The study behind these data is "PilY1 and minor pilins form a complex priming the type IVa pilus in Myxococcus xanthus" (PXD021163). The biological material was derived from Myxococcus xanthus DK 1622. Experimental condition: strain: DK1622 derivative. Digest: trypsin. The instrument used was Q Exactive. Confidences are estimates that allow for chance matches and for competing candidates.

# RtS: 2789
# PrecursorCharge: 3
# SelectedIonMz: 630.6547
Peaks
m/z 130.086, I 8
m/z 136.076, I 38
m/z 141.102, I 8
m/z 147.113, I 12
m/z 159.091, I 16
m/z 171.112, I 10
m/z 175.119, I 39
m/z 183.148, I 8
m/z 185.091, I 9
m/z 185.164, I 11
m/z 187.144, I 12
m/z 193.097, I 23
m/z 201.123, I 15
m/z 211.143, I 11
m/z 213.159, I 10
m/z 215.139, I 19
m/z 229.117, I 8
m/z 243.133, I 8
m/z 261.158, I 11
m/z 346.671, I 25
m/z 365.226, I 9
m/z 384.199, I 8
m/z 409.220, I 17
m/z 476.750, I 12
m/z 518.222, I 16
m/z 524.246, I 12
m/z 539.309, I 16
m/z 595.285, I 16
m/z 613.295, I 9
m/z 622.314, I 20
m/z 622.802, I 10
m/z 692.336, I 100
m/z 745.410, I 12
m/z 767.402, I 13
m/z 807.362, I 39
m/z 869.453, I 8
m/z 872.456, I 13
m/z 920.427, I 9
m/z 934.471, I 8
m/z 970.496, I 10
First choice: KHVFSVGNTLDPADAYR
Match confidence: confident, 99%
Modifications: none | Mass error: -0.5 ppm | Explained intensity: 58% | Bonds covered: 8 of 16 | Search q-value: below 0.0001 | Source protein: Peptidyl-dipeptidase Dcp (dcp, Q1DA16) | Position in protein: 689-705 | Organism: Myxococcus xanthus | Order not fixed by the main ion series: K1-V3, F4-N8, T9-L10, A15-Y16
Peak assignments: imm(Y) = 136.076; y1 = 175.119; int(TL-CO) = 187.144; int(LD-CO) = 201.123; int(TL) = 215.139; int(LD) = 229.117; y6²⁺ = 346.671; b3 = 365.226; y3 = 409.220; b9-H2O²⁺ = 476.750; int(PADAY) = 518.222; y4 = 524.246; y5 = 595.285; y6 = 692.336; y7 = 807.362; b8 = 869.453